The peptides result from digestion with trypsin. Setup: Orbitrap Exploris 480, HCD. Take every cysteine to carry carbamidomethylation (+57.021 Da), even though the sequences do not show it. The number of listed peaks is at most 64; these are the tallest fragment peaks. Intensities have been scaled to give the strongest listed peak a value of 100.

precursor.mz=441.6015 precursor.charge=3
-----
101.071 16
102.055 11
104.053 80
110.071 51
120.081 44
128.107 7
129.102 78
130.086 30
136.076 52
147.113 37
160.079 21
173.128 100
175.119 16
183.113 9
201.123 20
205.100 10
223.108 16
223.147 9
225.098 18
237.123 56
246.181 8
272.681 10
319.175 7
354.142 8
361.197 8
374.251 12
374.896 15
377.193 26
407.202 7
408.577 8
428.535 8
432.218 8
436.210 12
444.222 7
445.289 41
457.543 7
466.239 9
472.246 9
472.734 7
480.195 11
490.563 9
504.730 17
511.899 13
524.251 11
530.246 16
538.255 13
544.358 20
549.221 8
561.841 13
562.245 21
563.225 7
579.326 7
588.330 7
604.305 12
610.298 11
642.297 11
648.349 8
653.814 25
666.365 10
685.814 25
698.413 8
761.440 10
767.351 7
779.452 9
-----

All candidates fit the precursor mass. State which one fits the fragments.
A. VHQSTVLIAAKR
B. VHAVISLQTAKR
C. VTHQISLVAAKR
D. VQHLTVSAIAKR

C

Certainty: almost certain, 99%
Peak annotations:
ion	m/z
Imm-Q	101.071
Imm-H	110.071
a2	173.128
y1	175.119
b2-18	183.113
b2	201.123
y4^2+	223.147
y5^2+	272.681
y3	374.251
y10^3+	374.896
y11^3+	408.577
y4	445.289
b4	466.239
y5	544.358
y10^2+	561.841
b5	579.326
b6-18	648.349
b6	666.365
b7-18	761.440